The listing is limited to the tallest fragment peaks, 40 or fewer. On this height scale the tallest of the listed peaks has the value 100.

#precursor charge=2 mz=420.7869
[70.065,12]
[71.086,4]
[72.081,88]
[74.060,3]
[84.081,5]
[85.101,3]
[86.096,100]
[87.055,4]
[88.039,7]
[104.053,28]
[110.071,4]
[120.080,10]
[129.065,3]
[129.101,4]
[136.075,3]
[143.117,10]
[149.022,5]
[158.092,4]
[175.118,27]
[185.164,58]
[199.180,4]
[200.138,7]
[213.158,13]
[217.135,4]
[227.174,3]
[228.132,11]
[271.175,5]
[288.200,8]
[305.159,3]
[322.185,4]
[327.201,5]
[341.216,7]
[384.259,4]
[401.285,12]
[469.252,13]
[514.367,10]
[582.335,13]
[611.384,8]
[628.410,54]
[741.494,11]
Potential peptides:
#1 VLNLLLR, probability 99%
Modified residues: none
Precursor error: -0.0 ppm
From protein: Uncharacterized protein (PHATRDRAFT_47275, B7G3T9)
Taxon: Phaeodactylum tricornutum
Observed mass: 839.559 Da
Fragment matches: 72.081 [imm V] | 86.096 [imm L/I] | 87.055 [imm N] | 158.092 [y_1-NH3] | 175.118 [y_1] | 185.164 [a_2] | 199.180 [internal LL-CO] | 200.138 [internal LN-CO] | 213.158 [b_2] | 227.174 [internal LL] | 228.132 [internal LN] | 271.175 [y_2-NH3] | 288.200 [y_2] | 327.201 [b_3] | 341.216 [internal LNL] | 384.259 [y_3-NH3] | 401.285 [y_3] | 514.367 [y_4] | 611.384 [y_5-NH3] | 628.410 [y_5] | 741.494 [y_6]

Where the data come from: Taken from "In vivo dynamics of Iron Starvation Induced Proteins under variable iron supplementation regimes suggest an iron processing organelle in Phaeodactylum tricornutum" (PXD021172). The sample originates from Phaeodactylum tricornutum. Sample details: material: cells. The proteins underwent trypsin digestion. These spectra were measured on Q Exactive Plus.